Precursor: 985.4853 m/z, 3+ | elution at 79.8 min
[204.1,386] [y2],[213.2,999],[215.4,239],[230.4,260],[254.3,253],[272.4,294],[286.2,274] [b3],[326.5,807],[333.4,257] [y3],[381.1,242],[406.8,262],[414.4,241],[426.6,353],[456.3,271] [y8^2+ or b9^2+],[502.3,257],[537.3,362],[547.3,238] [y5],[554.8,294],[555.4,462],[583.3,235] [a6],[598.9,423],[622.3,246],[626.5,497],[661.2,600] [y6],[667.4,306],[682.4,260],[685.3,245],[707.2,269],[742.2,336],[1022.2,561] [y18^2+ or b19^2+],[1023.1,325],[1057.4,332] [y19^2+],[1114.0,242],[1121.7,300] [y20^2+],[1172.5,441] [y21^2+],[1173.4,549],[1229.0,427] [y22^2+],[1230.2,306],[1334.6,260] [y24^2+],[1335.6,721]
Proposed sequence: GDIPDLTQAPSSLM[Oxidation]ETLEQHLNTLEGK via the M+1 peak
Estimated confidence: 60%
Runners-up: GDIPDLTQ[Deamidated]APSSLM[Oxidation]ETLEQHLNTLEGK (confidence 20%); GDIPDLTQAPSSLM[Oxidation]ETLEQ[Deamidated]HLNTLEGK (confidence 5%)
Species: Mus musculus

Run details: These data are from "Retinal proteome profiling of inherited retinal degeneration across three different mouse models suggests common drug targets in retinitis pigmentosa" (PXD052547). The analysed material came from Mus musculus. Sample conditions: material: retina; genotype: RhoP23H/WT heterozygous; health: retinitis pigmentosa model (autosomal dominant). Enzymatic digestion was performed using trypsin. For these measurements the instrument was Orbitrap Fusion Lumos and fragmentation was done by HCD. MS2 resolution: low (0.5 m/z tolerance).